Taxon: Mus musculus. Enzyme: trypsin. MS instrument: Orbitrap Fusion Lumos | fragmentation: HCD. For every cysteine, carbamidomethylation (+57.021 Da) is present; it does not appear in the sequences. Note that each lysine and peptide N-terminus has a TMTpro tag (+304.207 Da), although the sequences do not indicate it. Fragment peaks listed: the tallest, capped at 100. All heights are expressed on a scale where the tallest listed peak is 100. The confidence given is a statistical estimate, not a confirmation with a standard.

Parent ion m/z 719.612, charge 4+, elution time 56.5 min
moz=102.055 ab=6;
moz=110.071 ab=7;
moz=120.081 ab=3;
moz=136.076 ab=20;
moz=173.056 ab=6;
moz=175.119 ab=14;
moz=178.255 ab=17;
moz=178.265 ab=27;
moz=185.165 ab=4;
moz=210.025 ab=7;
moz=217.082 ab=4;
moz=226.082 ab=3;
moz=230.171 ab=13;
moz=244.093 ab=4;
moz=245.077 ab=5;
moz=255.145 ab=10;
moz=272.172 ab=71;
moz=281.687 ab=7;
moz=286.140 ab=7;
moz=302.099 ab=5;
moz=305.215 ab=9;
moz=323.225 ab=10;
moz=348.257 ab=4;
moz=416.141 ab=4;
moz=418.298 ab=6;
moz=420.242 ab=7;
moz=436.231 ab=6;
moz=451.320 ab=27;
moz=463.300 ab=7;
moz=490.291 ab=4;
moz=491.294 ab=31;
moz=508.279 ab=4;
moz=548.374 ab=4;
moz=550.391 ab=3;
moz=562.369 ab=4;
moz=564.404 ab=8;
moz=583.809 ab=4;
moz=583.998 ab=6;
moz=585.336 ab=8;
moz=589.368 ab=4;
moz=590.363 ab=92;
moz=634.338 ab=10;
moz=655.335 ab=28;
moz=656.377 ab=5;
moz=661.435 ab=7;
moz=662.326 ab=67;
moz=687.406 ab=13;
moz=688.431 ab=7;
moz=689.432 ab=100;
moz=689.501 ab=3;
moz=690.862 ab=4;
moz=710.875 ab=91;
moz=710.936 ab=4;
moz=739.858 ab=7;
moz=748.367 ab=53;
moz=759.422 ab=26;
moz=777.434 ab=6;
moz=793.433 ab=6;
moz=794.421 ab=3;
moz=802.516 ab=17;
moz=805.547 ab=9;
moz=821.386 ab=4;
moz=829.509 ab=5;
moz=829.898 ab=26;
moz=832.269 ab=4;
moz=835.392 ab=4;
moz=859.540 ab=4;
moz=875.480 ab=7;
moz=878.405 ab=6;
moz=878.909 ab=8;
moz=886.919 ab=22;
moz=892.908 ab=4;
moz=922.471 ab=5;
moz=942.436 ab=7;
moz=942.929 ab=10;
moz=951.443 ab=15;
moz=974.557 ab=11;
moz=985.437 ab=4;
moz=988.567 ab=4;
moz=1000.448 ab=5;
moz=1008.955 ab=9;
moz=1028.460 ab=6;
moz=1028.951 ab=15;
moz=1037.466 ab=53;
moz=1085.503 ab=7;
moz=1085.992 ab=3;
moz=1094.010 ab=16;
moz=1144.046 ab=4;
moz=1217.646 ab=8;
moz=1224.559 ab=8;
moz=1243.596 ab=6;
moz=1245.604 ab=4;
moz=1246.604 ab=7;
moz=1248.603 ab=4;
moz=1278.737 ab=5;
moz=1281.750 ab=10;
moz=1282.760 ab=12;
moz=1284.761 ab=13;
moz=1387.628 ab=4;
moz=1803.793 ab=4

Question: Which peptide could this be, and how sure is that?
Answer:
* WVVIGDENYGEGSSREHAALEPR: 99%

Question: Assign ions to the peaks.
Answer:
| m/z | ion |
|---|---|
| 689.432 | b3 |
| 590.363 | b2 |
| 272.172 | y2 |
| 1037.466 | y19 2+ |
| 748.367 | y14 2+ |
| 491.294 | b1 |
| 655.335 | y12 2+ |
| 829.898 | y15 2+ |
| 886.919 | y16 2+ |
| 136.076 | Y immonium |
| 802.516 | b4 |
| 1094.010 | y20 2+ |
| 951.443 | y17 2+ |
| 1028.951 | y19-NH3 2+ |
| 175.119 | y1 |
| 974.557 | b6 |
| 942.929 | y17-NH3 2+ |
| 255.145 | y2-NH3 |
| 305.215 | whole tag |
| 1008.955 | y18 2+ |
| 585.336 | y5 |
| 1217.646 | b8 |
| 878.909 | y16-NH3 2+ iso1 |
| 463.300 | a1 |
| 661.435 | a3 |
| 286.140 | internal IGD |
| 739.858 | y14-NH3 2+ |
| 942.436 | y17-H2O 2+ |
| 110.071 | H immonium |
| 1085.503 | y20-NH3 2+ |
| 793.433 | y7 |
| 878.405 | y16-NH3 2+ |
| 173.056 | internal GD |
| 102.055 | E immonium |
| 1028.460 | y19-H2O 2+ |
| 245.077 | internal DE |
| 1000.448 | y18-NH3 2+ |
| 302.099 | internal GDE |
| 922.471 | y8 |
| 656.377 | y6 |
| 562.369 | a2 |
| 244.093 | internal EN |
| 859.540 | b5 |
| 416.141 | internal GDEN |
| 217.082 | internal DE-CO |
| 821.386 | y15-NH3 2+ |
| 226.082 | internal EN-H2O |

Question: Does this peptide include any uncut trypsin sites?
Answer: The chain stayed uncut after R15, which makes 1.

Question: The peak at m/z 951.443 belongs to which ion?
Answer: Assignment for m/z 951.443: y17 2+, i.e. the last 17 residues (ENYGEGSSREHAALEPR), charge 2+.

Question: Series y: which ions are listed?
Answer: y1, y2, y5, y6, y7, y8, y12, y14, y15, y16, y17, y18, y19 and y20.

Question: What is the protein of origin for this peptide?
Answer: Aconitate hydratase, mitochondrial (Aco2, Q99KI0), residues 657 to 679.